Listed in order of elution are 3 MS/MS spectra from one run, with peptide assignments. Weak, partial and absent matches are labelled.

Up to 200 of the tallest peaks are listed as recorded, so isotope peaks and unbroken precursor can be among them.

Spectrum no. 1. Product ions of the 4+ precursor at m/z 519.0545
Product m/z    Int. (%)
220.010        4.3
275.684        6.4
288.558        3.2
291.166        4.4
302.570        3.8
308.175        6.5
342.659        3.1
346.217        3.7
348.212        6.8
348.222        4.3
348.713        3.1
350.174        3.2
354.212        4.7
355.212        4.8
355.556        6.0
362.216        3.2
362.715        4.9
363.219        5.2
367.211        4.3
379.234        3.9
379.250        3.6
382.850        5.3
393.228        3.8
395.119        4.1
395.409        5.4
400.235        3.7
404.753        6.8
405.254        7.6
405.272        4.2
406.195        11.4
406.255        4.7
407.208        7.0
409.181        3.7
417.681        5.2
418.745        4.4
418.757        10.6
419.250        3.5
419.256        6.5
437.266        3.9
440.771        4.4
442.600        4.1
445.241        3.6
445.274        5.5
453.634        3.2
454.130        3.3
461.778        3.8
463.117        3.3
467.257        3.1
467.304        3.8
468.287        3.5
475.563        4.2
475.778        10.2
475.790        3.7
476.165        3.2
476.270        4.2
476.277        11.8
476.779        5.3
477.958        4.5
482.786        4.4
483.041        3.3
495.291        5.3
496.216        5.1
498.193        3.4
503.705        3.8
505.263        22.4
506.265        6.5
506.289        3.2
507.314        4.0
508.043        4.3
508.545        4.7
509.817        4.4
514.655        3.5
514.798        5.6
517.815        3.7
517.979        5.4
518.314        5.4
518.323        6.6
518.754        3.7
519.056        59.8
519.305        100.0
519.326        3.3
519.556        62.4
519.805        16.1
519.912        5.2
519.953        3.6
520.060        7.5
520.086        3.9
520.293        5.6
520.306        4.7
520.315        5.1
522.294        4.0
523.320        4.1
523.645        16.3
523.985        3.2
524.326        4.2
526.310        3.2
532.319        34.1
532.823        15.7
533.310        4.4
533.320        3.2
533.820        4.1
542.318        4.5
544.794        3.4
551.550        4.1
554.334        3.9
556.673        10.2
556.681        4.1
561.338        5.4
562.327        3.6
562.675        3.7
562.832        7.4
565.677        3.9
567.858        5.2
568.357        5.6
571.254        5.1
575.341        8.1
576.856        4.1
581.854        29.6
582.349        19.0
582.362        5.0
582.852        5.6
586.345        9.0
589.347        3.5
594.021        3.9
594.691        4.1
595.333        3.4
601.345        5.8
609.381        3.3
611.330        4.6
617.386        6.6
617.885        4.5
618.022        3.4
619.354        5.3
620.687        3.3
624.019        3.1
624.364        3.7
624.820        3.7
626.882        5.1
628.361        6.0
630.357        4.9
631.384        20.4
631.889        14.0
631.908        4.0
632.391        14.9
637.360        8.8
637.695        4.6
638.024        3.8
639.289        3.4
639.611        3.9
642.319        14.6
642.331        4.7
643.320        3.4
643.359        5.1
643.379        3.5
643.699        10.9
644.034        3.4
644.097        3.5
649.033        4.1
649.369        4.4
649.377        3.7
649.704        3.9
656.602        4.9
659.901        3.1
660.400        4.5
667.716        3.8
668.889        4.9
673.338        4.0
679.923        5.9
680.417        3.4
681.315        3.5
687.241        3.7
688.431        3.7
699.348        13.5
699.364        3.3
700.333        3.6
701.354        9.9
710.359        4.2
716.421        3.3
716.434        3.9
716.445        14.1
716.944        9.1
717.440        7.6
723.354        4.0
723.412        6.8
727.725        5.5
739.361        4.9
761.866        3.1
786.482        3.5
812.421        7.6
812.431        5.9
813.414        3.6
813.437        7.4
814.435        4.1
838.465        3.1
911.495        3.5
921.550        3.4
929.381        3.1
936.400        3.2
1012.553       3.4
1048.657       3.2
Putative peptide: unidentified
Measured neutral mass: 2072.189 Da

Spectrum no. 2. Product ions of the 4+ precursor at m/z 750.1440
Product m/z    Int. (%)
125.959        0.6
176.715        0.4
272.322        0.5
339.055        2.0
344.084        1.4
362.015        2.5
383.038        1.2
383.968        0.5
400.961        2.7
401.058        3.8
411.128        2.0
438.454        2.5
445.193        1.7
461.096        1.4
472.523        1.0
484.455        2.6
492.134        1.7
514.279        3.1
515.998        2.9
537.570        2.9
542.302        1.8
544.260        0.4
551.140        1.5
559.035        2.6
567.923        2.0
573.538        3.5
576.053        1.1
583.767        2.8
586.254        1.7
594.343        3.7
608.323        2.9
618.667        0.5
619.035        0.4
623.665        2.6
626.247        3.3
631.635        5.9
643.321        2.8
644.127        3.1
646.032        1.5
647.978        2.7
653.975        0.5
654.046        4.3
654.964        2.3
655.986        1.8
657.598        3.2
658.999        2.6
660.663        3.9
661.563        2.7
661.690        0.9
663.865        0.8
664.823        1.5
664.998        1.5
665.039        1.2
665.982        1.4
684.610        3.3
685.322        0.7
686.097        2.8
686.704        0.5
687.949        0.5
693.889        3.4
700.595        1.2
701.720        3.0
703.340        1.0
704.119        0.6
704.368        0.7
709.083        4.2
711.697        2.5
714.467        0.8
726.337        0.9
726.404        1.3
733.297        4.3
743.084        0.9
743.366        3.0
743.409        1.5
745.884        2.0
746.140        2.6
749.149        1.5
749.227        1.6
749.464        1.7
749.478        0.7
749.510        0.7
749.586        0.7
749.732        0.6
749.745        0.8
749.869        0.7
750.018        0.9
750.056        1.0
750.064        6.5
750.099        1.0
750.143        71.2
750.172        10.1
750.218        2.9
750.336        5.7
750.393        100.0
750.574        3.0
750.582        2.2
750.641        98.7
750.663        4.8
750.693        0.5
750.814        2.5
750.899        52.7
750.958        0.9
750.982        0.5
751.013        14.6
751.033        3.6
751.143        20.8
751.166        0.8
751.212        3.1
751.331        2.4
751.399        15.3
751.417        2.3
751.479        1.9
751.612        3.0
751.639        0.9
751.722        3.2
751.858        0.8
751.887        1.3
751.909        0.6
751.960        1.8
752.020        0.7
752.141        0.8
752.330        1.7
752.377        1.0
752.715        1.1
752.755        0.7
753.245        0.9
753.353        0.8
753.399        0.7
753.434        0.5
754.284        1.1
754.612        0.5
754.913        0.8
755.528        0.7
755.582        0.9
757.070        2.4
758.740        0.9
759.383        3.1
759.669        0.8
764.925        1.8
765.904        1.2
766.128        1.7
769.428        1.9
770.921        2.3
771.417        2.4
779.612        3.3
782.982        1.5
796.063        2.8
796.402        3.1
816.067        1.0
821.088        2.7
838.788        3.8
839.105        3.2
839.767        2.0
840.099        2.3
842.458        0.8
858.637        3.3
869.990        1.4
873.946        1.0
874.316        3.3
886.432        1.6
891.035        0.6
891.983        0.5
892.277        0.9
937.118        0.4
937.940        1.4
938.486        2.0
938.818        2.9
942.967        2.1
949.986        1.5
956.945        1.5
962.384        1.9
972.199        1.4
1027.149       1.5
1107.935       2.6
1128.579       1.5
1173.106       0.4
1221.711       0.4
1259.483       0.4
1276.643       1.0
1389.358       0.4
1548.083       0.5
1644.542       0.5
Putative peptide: none found
Measured neutral mass: 2996.547 Da

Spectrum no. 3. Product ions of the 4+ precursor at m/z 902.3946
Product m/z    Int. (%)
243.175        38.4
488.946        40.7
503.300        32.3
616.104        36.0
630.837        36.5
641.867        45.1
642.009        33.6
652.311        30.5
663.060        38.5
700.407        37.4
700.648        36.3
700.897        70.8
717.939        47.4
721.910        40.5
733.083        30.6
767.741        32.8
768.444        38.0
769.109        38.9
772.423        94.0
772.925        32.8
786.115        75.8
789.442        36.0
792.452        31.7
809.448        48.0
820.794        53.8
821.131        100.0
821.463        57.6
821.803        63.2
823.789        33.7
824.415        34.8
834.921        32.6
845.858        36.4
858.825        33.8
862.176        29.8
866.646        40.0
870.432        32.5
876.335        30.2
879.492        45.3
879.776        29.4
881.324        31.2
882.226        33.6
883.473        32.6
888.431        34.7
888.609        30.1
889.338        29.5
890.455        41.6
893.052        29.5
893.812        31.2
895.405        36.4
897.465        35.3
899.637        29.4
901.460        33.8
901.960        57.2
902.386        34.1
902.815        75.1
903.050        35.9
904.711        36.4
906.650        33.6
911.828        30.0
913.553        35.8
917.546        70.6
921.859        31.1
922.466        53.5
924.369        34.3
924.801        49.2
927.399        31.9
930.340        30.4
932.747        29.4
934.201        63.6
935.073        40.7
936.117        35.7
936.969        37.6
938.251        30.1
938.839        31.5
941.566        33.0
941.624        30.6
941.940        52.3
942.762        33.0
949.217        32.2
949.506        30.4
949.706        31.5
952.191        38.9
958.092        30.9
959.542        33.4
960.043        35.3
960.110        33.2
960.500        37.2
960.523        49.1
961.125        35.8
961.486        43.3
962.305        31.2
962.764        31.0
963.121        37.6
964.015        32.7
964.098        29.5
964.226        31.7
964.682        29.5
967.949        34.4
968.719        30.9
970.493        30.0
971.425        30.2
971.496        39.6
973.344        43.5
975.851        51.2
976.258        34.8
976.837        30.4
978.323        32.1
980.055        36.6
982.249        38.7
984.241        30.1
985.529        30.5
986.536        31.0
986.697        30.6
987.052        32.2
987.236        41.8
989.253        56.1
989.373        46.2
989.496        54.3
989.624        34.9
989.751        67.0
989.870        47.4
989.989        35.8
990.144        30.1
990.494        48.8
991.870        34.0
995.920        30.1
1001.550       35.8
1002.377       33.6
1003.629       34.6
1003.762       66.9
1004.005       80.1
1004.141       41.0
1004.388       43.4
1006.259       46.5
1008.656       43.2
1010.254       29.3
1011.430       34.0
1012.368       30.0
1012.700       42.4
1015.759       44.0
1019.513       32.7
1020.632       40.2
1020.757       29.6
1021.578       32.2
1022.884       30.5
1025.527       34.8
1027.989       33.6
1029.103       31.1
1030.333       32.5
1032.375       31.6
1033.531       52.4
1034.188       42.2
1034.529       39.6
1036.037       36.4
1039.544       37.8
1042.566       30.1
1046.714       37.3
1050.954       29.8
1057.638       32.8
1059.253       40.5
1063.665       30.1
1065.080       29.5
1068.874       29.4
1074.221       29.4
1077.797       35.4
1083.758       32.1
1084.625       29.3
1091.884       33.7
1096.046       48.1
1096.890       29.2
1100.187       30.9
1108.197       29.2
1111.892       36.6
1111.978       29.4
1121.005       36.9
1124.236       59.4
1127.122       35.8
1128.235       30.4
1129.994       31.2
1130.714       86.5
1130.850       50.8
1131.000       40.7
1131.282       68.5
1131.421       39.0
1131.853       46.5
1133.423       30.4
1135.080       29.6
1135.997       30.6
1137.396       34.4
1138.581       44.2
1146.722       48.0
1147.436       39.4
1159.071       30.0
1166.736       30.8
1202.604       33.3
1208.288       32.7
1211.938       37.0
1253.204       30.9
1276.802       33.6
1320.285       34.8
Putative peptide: unassigned
Measured neutral mass: 3605.549 Da

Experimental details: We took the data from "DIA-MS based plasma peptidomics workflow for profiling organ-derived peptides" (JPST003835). The sample material stems from Mus musculus. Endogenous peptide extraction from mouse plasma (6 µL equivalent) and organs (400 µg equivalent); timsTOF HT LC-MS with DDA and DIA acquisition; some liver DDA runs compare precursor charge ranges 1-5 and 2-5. Sample details: material: liver; extract: endogenous peptide extract. The analysis was done without digesting the sample with a protease. Note that the instrument was timsTOF HT.